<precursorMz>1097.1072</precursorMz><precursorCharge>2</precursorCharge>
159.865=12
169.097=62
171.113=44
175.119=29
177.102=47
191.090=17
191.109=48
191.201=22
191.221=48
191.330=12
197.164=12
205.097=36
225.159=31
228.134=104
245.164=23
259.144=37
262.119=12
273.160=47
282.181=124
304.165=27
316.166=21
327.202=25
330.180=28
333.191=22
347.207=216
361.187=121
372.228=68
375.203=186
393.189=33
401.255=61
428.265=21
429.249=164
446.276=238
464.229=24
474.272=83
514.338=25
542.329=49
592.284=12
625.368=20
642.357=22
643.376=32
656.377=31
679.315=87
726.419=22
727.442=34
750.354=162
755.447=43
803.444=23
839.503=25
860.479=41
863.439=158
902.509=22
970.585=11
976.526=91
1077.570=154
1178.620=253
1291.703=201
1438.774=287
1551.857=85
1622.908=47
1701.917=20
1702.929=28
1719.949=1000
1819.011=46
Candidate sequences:
* GLGFVPALFLTTLIASQASMR	secure
Modifications: none | Matched intensity: 81% | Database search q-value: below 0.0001 | Source protein: DUF1468 domain-containing protein (Pden_4403, A1BAC3) | Position in protein: 96-116 | Organism: Paracoccus denitrificans | Residues the ladder does not order: G1-L2, S19-M20
Labelled peaks:
169.097	internal PA
171.113	b2
175.119	y1
177.102	internal GF-CO
205.097	internal GF
228.134	b3
282.181	internal PAL
304.165	internal GFV
347.207	a4
375.203	b4
393.189	y3
429.249	internal PALF
446.276	a5
464.229	y4
474.272	b5
592.284	y5
642.357	b7
679.315	y6
750.354	y7
755.447	b8
803.444	y15-NH3++
860.479	y16++
863.439	y8
902.509	b9
976.526	y9
1077.570	y10
1178.620	y11
1291.703	y12
1438.774	y13
1551.857	y14
1622.908	y15
1702.929	y16-NH3
1719.949	y16
1819.011	y17

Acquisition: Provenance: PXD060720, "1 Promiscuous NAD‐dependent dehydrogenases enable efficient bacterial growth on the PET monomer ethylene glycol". Source organism: Paracoccus denitrificans SD1. The protease used was trypsin. Instrument used: Orbitrap Exploris 480. Fragmentation used: HCD.